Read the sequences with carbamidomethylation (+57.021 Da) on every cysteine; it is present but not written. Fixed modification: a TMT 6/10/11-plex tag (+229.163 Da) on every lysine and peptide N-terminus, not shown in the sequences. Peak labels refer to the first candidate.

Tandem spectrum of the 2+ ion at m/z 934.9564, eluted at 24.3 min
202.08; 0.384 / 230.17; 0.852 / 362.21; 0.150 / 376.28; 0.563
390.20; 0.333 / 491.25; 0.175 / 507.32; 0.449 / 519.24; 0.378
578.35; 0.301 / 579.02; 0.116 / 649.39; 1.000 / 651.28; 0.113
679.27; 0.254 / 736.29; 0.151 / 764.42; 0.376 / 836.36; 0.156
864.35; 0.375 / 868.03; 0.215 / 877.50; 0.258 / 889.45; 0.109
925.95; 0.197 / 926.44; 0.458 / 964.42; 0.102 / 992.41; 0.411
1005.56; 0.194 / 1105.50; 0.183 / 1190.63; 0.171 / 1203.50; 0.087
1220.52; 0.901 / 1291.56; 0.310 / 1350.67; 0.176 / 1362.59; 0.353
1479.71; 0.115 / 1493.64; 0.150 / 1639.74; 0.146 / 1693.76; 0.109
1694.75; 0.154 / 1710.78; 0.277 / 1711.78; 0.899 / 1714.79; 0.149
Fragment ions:
y1+: 376.28
y2+: 507.32
y3+: 578.35
y4+: 649.39
y5+: 764.42
y6+: 877.50
y7+: 1005.56
y9+: 1190.63
y10+: 1350.67
y11+: 1479.71
b1+: 390.20
b2+: 519.24
b3+: 679.27
b4+: 736.29
b5+: 864.35
b6+: 992.41
b7+: 1105.50
b8+: 1220.52
b9+: 1291.56
b10+: 1362.59
b11+: 1493.64
b8-NH3+: 1203.50
a1+: 362.21
a2+: 491.25
a3+: 651.28
a5+: 836.36
a6+: 964.42
precursor-H2O++: 925.95
precursor-NH3++: 926.44
intact tag: 230.17
First choice: CECGQQLDAAMK - 99%
Molecular formula: C70[13C]8H131N19[15N]2O25S3
Theoretical neutral mass: 1867.8996 Da
Explained intensity: 79%
Cleavages seen: 11 of 11
Neutral mass: 1867.898 Da

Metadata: The biological material was derived from Chryseobacterium sp. P567. Sample details: strain: WX1; material: cells; time: 24 h; medium: doxycycline degradation medium. Proteins were cut into peptides with trypsin. Fragmentation by HCD; spectra measured on Orbitrap Exploris 480.